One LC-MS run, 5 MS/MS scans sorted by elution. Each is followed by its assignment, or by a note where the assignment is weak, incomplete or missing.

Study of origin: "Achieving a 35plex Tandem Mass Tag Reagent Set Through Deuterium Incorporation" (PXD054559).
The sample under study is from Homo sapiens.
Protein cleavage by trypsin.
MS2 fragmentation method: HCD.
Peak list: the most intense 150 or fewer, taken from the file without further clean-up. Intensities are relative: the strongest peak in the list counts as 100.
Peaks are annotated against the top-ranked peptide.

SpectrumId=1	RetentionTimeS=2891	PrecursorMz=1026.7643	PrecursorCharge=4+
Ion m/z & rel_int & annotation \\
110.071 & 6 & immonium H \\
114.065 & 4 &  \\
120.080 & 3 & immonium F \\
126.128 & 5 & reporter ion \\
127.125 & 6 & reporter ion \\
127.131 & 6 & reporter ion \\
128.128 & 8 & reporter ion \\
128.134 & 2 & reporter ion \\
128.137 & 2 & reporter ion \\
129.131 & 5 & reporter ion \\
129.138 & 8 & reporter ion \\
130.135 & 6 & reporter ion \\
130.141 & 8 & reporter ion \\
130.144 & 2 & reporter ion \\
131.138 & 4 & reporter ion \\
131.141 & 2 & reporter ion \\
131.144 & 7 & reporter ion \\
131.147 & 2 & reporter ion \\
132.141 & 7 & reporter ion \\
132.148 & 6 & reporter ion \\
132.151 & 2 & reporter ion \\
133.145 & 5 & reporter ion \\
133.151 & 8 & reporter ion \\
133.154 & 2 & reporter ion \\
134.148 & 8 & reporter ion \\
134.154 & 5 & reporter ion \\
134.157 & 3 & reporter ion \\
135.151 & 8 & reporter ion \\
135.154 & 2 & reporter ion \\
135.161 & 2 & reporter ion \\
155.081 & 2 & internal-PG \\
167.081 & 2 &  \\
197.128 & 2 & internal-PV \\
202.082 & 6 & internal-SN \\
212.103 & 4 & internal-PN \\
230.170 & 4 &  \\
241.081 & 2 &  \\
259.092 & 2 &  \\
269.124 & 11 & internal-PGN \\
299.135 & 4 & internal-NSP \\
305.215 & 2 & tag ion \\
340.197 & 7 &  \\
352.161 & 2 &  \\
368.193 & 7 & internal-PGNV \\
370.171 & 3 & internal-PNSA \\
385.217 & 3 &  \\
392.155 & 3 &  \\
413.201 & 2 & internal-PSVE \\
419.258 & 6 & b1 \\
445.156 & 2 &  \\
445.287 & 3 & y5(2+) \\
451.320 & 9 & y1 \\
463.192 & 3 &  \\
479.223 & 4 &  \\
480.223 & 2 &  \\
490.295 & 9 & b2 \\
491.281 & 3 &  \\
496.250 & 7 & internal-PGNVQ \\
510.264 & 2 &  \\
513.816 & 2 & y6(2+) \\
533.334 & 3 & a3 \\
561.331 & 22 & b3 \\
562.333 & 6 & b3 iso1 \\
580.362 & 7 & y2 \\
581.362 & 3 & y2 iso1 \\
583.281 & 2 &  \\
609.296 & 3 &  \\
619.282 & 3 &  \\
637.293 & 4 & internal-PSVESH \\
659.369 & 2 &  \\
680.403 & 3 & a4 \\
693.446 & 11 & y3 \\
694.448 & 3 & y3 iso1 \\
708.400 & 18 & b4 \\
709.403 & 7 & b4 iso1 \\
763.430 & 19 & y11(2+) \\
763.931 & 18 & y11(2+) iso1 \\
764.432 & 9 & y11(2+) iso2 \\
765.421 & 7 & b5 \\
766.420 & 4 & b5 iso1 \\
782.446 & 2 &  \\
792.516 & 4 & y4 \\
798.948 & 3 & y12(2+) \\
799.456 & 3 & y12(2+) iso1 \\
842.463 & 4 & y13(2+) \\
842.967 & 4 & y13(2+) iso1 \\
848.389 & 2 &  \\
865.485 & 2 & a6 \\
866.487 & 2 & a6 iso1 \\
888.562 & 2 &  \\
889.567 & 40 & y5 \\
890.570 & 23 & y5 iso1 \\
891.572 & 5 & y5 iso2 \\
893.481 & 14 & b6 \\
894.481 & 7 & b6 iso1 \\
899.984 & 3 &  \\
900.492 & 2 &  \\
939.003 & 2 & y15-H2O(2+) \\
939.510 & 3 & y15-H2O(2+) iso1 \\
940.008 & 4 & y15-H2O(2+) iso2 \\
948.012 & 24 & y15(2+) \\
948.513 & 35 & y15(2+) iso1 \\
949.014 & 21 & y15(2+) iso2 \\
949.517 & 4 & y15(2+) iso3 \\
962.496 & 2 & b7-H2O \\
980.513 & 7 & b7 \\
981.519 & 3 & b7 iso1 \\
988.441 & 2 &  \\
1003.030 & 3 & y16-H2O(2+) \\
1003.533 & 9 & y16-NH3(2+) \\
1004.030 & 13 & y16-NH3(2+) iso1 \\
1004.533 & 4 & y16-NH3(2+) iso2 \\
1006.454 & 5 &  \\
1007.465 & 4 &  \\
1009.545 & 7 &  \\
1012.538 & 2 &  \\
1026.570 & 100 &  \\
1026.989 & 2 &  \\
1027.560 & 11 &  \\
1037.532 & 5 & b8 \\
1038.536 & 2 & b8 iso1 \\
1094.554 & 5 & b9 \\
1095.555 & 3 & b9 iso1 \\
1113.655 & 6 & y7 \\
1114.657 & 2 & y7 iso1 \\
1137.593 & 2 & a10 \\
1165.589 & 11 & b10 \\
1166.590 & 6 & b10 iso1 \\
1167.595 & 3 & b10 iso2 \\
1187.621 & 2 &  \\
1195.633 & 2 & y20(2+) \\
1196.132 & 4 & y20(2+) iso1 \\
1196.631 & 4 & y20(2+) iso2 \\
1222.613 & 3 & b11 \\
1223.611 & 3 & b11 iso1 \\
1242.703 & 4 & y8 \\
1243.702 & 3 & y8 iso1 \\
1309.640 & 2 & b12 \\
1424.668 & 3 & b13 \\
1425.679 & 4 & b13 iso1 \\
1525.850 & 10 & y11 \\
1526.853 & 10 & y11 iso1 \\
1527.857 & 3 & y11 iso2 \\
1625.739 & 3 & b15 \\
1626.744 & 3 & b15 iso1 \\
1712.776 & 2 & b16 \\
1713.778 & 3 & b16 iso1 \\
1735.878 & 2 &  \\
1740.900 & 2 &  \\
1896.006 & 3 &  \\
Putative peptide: (tmtpro)-NAAFGQSGGAGSDSNSPGNVQPNSAPSVESHPVLEK(tmtpro) picked at isotope +2 (prob. 0.65); (tmtpro)-NAAFGQSGGAGSDSNSPGNVQPN(deam)SAPSVESHPVLEK(tmtpro) picked at isotope +1 (prob. 0.20); (tmtpro)-NAAFGQSGGAGSDSNSPGNVQ(deam)PNSAPSVESHPVLEK(tmtpro) picked at isotope +1 (prob. 0.05)
The extra dalton could be deamidation or an isotope peak.
Organism: Homo sapiens
Precursor neutral mass: 4103.028 Da (M+2 peak)

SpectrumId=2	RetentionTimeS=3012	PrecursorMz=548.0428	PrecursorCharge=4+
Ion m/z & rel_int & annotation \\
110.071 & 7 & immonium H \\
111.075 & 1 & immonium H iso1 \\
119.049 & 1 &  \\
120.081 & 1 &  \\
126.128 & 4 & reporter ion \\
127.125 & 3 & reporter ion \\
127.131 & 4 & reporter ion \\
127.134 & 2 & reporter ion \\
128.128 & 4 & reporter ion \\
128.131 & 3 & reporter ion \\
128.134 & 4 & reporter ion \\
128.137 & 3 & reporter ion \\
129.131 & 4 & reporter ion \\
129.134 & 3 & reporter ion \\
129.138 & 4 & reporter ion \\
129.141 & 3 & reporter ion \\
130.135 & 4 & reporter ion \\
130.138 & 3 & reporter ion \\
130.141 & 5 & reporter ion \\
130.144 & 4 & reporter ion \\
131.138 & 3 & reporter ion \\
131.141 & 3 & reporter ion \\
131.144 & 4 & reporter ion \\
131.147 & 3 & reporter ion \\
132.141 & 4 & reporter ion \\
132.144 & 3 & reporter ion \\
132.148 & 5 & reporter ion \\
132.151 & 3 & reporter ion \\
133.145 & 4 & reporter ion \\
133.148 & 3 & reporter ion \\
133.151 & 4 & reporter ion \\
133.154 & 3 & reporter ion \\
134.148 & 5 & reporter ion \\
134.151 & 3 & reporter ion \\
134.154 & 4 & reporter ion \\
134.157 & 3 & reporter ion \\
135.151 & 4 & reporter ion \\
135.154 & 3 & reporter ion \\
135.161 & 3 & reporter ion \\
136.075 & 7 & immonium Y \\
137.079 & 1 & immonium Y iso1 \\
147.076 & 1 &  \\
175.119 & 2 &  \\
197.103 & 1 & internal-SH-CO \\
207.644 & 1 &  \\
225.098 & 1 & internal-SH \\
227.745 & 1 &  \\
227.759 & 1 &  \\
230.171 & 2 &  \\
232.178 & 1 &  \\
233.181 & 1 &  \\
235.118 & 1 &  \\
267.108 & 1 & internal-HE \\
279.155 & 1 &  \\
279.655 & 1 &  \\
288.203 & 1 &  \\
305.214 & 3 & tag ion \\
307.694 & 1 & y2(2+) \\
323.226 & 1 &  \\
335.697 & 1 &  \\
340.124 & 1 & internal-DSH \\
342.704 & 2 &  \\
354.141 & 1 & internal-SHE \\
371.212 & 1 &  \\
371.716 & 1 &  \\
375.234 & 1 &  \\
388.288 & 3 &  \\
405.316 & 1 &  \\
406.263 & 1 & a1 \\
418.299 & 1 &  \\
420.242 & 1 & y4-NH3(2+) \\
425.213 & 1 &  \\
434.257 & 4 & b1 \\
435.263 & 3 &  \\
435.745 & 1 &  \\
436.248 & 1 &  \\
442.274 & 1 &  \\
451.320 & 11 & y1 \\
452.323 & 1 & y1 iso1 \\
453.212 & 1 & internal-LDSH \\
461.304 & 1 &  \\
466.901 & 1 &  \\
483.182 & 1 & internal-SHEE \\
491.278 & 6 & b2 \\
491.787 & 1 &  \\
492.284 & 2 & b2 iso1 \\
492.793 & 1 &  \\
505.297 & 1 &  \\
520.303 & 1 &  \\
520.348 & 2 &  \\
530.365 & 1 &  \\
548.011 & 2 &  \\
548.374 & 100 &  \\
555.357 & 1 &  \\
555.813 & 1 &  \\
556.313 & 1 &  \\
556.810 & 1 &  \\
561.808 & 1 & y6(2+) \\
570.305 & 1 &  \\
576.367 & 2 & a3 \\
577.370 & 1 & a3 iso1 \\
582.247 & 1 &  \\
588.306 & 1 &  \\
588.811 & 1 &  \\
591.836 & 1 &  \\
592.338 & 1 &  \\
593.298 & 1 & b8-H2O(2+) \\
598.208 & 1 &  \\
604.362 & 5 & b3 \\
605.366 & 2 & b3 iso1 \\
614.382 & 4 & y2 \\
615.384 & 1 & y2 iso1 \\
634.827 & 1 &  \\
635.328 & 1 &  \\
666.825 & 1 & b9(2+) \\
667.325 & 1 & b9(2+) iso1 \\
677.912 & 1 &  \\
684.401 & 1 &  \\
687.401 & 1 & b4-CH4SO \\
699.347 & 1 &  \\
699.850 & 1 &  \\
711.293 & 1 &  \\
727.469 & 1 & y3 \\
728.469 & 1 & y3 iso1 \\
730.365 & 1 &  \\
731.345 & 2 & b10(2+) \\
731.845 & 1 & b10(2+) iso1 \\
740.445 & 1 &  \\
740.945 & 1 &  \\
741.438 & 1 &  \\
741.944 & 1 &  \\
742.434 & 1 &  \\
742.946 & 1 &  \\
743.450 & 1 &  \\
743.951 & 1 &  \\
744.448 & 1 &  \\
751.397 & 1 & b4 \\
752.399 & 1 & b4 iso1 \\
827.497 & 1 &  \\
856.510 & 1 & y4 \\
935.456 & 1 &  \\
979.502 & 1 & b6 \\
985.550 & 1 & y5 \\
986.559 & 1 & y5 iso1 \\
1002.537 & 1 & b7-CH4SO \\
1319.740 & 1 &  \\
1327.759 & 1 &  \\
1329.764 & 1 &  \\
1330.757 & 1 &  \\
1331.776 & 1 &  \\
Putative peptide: (tmtpro)-EGLM(ox)LDSHEELYK(tmtpro) picked at isotope +1 (prob. 0.99)
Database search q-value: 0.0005
Organism: Homo sapiens
Precursor neutral mass: 2188.142 Da (M+1 peak)

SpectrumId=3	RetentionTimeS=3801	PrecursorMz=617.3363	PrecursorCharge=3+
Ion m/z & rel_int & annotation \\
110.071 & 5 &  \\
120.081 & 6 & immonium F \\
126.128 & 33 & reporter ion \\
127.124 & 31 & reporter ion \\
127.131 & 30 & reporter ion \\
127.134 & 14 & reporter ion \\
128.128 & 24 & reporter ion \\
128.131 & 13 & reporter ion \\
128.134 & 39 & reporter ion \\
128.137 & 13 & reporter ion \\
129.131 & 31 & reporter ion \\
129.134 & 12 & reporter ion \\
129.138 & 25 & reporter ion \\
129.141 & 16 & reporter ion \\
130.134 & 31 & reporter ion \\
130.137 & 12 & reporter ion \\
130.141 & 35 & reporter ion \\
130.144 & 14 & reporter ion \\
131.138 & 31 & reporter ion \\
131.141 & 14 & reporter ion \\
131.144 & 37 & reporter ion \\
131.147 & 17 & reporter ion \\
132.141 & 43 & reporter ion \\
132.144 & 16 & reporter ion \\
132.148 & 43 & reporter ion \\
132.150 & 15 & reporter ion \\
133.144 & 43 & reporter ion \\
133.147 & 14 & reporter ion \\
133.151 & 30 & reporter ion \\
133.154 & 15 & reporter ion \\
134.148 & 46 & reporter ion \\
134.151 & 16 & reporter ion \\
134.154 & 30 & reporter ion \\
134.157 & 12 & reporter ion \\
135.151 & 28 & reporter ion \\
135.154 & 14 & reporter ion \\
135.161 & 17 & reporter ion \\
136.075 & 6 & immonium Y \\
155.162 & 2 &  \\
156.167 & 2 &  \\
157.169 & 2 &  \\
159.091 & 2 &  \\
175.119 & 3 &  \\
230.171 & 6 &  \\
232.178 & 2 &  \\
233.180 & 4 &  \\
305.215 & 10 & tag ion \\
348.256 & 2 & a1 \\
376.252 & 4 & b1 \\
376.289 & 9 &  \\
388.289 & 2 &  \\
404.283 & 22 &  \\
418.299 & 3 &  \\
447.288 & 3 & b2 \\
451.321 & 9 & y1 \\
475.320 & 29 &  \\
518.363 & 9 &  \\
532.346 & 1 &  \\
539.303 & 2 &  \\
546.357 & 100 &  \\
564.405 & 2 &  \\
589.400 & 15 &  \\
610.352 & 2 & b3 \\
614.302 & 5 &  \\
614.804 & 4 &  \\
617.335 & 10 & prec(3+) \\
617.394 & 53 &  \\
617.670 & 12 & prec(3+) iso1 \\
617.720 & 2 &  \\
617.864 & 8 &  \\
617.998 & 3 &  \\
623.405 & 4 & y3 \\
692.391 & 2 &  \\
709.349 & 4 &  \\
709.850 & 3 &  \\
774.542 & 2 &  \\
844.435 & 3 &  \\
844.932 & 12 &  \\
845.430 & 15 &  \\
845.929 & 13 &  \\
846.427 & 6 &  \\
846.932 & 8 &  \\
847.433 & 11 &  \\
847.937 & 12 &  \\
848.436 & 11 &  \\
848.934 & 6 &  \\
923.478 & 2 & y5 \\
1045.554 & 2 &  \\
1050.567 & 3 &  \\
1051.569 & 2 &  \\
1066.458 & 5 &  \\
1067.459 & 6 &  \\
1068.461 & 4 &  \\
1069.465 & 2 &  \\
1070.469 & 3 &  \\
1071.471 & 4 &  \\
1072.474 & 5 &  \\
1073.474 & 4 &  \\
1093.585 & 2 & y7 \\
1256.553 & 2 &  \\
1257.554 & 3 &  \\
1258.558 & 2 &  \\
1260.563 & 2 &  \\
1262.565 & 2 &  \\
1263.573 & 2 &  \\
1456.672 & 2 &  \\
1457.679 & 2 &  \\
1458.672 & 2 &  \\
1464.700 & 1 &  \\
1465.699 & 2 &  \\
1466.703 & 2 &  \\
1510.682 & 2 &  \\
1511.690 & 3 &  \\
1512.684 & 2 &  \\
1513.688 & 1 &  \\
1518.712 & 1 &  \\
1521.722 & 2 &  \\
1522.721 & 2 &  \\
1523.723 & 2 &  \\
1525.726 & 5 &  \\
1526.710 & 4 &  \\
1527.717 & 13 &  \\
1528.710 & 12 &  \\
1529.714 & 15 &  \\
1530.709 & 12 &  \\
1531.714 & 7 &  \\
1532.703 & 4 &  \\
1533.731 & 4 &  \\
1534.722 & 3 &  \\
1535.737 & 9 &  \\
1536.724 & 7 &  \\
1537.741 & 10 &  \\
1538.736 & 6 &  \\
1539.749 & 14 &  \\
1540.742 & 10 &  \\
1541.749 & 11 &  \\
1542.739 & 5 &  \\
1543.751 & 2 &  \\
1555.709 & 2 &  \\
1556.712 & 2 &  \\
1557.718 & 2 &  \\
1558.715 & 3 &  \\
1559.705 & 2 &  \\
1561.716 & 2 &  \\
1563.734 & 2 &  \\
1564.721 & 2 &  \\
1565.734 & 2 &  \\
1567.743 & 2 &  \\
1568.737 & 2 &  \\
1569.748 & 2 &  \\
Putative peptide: (tmtpro)-AAYFGIYDTAK(tmtpro), carrying a sodium ion in place of a proton (+21.982 Da) at an undetermined site (prob. 0.40)
Precursor neutral mass: 1848.987 Da

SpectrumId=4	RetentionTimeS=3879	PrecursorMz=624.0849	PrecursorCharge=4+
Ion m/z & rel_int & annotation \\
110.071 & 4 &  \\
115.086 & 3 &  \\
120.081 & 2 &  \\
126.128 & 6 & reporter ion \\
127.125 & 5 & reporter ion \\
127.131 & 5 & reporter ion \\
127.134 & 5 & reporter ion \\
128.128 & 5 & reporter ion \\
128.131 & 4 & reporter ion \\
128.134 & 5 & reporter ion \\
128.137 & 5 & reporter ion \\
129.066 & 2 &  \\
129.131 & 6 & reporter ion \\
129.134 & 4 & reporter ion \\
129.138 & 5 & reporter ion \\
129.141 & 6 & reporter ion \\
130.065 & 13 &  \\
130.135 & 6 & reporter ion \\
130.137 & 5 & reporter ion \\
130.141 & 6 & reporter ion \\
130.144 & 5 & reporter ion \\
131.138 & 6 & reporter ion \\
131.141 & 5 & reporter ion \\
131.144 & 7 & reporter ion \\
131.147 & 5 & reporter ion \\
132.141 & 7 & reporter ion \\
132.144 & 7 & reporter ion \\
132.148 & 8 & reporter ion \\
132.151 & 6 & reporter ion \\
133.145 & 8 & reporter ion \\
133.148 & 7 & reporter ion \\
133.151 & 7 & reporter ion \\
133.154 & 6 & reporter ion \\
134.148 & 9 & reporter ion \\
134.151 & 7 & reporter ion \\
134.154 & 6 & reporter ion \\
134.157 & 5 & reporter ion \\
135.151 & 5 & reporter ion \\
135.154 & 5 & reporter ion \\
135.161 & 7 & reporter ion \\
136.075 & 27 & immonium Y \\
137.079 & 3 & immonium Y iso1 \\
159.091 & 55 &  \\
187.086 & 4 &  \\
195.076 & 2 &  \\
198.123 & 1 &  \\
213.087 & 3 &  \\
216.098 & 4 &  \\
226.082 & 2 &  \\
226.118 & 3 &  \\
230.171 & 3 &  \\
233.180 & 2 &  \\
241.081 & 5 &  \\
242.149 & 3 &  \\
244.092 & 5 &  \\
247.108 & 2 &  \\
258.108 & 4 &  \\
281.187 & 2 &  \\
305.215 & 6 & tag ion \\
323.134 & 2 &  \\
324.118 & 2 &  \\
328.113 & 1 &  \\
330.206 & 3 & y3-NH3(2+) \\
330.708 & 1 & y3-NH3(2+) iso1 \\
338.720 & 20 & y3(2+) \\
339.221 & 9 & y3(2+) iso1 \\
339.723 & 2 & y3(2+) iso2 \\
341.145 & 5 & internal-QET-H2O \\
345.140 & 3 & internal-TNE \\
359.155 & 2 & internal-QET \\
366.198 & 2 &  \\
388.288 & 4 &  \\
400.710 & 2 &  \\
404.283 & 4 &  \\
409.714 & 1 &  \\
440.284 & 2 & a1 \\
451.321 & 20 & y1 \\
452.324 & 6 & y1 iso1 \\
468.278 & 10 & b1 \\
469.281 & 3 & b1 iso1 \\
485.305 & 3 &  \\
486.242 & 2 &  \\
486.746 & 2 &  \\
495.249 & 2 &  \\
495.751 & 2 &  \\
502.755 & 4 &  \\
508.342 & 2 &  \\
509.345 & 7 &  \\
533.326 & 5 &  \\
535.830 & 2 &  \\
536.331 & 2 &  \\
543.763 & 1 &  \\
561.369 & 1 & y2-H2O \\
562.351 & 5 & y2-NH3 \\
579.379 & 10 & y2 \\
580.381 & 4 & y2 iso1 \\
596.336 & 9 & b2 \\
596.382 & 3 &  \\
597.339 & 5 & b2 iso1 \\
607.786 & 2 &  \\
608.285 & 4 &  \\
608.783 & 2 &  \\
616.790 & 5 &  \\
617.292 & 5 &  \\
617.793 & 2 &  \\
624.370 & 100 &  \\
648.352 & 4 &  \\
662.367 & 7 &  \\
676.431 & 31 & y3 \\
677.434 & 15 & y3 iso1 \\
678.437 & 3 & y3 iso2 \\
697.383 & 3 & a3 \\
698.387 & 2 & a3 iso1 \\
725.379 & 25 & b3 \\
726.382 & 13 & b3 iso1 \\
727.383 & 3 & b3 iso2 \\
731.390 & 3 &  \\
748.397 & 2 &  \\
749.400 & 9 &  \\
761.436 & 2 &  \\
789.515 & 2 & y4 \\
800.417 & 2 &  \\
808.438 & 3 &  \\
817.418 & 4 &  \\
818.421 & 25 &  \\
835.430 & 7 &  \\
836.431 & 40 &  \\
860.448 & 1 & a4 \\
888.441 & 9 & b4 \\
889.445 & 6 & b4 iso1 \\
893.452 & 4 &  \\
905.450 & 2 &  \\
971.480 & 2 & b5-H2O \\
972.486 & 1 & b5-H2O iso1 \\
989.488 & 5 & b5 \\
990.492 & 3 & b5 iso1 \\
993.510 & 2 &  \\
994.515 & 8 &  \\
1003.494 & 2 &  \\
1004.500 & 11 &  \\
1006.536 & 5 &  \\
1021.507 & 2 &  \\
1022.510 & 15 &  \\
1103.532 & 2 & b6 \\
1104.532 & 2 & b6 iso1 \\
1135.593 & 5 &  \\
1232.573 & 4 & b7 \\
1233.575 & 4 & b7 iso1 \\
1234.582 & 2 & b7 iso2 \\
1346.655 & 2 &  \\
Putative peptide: (tmtpro)-YQEYTNELQETLPQK(tmtpro) picked at isotope +1 (prob. 0.99)
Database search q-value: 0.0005
Organism: Homo sapiens
Precursor neutral mass: 2492.310 Da (M+1 peak)

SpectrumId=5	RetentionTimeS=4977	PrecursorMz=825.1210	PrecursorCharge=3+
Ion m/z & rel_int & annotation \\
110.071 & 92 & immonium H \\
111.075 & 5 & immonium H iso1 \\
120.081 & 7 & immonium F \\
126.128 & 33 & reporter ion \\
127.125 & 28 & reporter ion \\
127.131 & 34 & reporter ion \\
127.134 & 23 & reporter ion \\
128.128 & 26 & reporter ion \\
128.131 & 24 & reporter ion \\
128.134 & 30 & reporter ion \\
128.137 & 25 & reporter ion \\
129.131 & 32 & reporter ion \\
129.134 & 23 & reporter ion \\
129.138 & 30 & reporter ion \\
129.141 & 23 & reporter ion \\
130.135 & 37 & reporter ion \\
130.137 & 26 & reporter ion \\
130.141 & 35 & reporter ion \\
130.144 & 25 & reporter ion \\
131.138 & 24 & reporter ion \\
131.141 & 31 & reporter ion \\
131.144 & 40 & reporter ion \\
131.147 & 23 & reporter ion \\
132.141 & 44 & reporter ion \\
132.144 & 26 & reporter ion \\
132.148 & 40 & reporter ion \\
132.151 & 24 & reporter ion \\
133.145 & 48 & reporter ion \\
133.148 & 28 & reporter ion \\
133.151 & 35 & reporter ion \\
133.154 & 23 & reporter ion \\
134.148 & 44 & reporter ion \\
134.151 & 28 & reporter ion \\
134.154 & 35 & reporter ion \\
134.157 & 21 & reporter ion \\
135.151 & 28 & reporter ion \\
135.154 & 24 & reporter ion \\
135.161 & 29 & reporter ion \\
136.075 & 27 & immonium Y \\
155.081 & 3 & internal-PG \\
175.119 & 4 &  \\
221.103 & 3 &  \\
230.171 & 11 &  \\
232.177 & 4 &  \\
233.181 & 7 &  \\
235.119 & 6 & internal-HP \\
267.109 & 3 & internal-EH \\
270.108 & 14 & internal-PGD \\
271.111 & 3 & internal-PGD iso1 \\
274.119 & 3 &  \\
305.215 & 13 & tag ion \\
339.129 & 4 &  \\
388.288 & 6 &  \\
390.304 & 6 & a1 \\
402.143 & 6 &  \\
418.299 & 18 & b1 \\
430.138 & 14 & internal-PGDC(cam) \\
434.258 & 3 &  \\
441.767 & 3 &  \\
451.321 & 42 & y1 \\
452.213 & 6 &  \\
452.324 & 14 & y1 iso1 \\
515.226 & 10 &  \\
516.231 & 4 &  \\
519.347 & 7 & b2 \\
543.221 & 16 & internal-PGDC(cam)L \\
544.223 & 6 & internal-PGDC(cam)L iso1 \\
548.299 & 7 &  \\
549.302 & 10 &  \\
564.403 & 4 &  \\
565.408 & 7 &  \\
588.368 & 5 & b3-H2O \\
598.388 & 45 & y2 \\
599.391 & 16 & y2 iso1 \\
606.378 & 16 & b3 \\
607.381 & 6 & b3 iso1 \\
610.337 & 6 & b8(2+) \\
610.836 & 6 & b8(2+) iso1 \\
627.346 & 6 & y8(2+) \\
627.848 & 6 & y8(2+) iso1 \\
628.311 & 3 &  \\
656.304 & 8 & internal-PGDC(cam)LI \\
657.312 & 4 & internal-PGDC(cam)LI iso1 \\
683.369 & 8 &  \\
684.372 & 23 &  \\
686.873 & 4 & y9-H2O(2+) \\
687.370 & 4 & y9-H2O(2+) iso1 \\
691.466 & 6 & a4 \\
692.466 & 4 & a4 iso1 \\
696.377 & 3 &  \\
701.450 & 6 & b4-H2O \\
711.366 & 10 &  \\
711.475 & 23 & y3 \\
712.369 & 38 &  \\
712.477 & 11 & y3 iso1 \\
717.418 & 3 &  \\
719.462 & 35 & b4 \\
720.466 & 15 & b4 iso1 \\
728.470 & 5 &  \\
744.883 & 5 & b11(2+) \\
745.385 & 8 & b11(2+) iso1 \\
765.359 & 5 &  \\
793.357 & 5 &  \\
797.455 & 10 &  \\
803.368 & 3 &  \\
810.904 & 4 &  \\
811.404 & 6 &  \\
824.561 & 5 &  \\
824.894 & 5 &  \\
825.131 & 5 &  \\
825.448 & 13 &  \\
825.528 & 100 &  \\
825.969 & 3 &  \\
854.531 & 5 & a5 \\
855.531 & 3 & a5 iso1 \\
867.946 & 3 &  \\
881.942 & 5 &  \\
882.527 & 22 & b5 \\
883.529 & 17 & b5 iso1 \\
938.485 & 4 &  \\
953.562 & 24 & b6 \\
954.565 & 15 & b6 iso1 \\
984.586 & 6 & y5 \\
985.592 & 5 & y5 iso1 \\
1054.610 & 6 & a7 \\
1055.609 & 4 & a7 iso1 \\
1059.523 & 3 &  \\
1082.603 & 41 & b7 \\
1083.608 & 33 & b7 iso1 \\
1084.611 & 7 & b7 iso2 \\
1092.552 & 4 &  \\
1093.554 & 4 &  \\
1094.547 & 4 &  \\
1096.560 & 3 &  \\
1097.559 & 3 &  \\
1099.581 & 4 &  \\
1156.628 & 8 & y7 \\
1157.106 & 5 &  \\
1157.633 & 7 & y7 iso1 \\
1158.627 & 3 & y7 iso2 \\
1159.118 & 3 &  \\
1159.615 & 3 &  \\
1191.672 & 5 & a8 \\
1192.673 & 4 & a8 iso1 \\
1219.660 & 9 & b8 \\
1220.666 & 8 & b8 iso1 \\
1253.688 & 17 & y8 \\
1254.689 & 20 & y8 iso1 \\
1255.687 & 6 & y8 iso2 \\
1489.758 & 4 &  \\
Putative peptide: (tmtpro)-LTSLYAEHPGDC(cam)LIFK(tmtpro) picked at isotope +1 (prob. 0.99)
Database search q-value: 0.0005
Organism: Homo sapiens
Precursor neutral mass: 2472.341 Da (M+1 peak)